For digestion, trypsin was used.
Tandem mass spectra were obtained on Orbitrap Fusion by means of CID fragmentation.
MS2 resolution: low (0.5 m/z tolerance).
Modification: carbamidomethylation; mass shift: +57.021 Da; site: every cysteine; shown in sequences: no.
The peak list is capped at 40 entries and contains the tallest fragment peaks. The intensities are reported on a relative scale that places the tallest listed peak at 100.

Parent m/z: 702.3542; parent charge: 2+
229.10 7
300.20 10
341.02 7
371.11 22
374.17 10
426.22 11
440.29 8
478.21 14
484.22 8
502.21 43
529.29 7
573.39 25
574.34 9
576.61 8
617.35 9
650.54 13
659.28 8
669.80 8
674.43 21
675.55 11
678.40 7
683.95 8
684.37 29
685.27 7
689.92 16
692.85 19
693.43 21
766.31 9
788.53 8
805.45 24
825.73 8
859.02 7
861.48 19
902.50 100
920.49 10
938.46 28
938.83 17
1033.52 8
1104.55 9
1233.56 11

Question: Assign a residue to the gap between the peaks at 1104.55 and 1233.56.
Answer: The match is glutamate (E): gap 129.01, residue mass 129.04.

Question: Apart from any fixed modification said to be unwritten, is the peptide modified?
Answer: No.

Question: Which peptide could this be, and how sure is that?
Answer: AVEAMPLLTSDEK (confidence 99%)

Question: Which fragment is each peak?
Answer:
m/z 902.50: y8
m/z 502.21: b5
m/z 684.37: a7
m/z 805.45: y7
m/z 371.11: b4
m/z 693.43: parent-18(2+)
m/z 478.21: y4
m/z 1233.56: y11
m/z 300.20: b3
m/z 374.17: y3-17
m/z 617.35: y11(2+)
m/z 1104.55: y10
m/z 484.22: b5-18
m/z 1033.52: y9
m/z 788.53: y7-17